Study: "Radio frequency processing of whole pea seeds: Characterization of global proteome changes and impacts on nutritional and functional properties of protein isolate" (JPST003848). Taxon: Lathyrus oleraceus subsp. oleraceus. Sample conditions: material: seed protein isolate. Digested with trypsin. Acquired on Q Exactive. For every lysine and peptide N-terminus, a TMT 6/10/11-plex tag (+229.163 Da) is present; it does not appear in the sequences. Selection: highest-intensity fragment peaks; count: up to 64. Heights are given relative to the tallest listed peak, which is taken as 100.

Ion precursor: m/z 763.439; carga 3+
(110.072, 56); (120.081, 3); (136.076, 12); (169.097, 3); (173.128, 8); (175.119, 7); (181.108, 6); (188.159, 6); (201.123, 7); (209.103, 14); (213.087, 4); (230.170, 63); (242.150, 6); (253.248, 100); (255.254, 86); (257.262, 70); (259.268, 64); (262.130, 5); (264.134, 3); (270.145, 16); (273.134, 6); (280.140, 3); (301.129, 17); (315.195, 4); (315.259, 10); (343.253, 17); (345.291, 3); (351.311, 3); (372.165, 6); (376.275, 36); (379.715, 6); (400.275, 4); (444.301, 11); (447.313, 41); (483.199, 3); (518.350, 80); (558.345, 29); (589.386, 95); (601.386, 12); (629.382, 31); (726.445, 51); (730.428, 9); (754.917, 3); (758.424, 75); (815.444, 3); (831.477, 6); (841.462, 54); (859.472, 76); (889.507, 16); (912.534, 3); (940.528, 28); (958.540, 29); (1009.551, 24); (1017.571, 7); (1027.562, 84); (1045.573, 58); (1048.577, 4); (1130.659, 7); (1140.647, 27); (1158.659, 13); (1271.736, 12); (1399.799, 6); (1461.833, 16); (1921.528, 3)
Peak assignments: 376.275 y_1+ +K | 447.313 y_2+ +A | 518.350 y_3+ +A | 589.386 y_4+ +A | 726.445 y_5+ +H | 889.507 y_6+ +Y | 1017.571 y_7+ +Q | 1130.659 y_8+ +L | 343.253 b_1+ +L | 444.301 b_2+ +T | 558.345 b_3+ +N | 629.382 b_4+ +A | 758.424 b_5+ +E | 859.472 b_6+ +T | 958.540 b_7+ +V | 1045.573 b_8+ +S | 1158.659 b_9+ +L | 1271.736 b_10+ +L | 1399.799 b_11+ +Q | 841.462 b_6-H2O+ | 940.528 b_7-H2O+ | 1027.562 b_8-H2O+ | 1140.647 b_9-H2O+ | 315.259 a_1+ | 601.386 a_4+ | 730.428 a_5+ | 831.477 a_6+ | 173.128 internal-TV-CO | 181.108 internal-HA-CO | 201.123 internal-TV | 209.103 internal-HA | 242.150 internal-LQ | 273.134 internal-YH-CO | 280.140 internal-HAA | 301.129 internal-YH | 372.165 internal-YHA | 110.072 Imm-H | 136.076 Imm-Y | 230.170 cleaved tag
Possible sequences:
1. LTNAETVSLLQYHAAAK - confident, 99%
Modified residues: only the fixed ones
Chemical formula: C97[13C]8H172N24[15N]2O30
Intensity explained: 72%
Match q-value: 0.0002
Protein: Fasciclin-like arabinogalactan protein 10 (KIW84_033783, A0A9D4XWT6)
Residues: 241-257
Organism: Pisum sativum
Stretches of unproven order: none